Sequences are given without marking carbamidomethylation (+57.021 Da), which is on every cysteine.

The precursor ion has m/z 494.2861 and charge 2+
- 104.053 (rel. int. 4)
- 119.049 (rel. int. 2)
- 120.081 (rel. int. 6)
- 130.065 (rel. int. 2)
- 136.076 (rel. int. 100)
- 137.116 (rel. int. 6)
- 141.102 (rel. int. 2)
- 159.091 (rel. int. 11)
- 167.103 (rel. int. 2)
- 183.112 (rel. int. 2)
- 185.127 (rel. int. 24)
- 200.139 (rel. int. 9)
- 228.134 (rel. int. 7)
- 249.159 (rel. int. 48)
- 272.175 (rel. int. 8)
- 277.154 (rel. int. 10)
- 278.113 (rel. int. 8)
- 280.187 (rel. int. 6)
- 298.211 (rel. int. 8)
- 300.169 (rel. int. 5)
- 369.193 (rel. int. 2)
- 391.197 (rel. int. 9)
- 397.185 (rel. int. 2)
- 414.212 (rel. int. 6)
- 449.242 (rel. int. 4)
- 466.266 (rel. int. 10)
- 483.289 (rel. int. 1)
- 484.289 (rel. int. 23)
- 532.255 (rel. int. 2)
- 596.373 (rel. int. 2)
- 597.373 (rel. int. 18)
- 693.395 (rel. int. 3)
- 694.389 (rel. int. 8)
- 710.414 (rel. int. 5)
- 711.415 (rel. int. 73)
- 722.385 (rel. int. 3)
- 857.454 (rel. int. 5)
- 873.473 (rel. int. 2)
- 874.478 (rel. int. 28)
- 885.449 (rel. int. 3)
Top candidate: LYNIWIR[+10.0083] [99%]
Formula: C42[13C]6H72N8[15N]4O10 | Theoretical neutral mass: 986.5577 Da | Share of listed intensity explained: 86% | Backbone bonds with an ion: 6 of 6 | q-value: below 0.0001 | Taxon: Homo sapiens | Measured neutral mass: 986.558 Da
Ion assignments:
m/z 136.076: imm. Y
m/z 159.091: imm. W
m/z 185.127: y1
m/z 200.139: int. NI-CO
m/z 228.134: int. NI
m/z 249.159: a2
m/z 272.175: int. IW-CO
m/z 277.154: b2
m/z 278.113: int. YN
m/z 298.211: y2
m/z 300.169: int. IW
m/z 391.197: b3
m/z 414.212: int. NIW
m/z 484.289: y3
m/z 597.373: y4
m/z 694.389: y5-NH3
m/z 711.415: y5
m/z 857.454: y6-NH3
m/z 874.478: y6

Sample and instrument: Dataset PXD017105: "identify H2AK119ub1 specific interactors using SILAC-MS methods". This one is from Homo sapiens. Recorded for this sample: strain: HEK293T; material: nuclear extract pull-down; extract: mononucleosome pull-down, in-gel digest; bait: H2AK119ub1 mononucleosome and unmodified H2A mononucleosome mixed. Protein cleavage by trypsin. Recorded with HCD fragmentation (instrument: Q Exactive).